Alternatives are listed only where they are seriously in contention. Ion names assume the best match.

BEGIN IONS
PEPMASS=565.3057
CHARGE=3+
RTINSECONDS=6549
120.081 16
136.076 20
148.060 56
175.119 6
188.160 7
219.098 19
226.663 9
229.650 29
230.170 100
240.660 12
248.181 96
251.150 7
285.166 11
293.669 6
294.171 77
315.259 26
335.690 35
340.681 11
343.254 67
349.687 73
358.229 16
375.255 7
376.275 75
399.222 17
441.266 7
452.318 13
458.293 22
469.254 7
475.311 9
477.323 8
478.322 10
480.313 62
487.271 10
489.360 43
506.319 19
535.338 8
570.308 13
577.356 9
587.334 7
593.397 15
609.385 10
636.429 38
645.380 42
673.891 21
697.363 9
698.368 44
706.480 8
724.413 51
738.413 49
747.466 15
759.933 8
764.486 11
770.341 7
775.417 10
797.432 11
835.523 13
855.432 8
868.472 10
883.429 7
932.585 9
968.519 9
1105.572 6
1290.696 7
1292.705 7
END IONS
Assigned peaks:
- 148.060: y1 +E
- 219.098: y2 +A
- 343.254: b1 +[+229.1629]-L
- 480.313: b2 +H
- 240.660: b2^2
- 593.397: b3 +L
- 706.480: b4 +L
- 475.311: b6^2 +SR
- 645.380: b9^2 +PQD
- 673.891: b10^2 +G
- 738.413: b11^2 +E
- 932.585: b6-NH3
- 315.259: a1
- 452.318: a2
- 469.254: internal SRPQ
- 230.170: tag ion
Best candidate: [+229.1629]-LHLLSRPQDGEAE, 99%
PTMs: a TMT 6/10/11-plex tag on the N-terminus
Molecular formula: C70[13C]4H121N20[15N]O24
Calculated monoisotopic mass: 1692.8998 Da
Precursor error: -2.7 ppm
Backbone bonds with an ion: 9 of 12
Source protein: Nurim (NRM, Q8IXM6)
Protein positions: 250-262
Order not shown by the fragments: S5-R6, P7-D9

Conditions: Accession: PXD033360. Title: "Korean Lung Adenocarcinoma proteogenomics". Organism of origin: Homo sapiens. Experimental condition: material: lung tissue; clinical group: never-smoker lung adenocarcinoma without EGFR or ALK alteration; extract: tryptic peptides, high-pH reversed-phase fraction, global proteome; fraction: 3. For digestion, trypsin was used. Fragmentation was carried out by HCD, with Q Exactive as the instrument.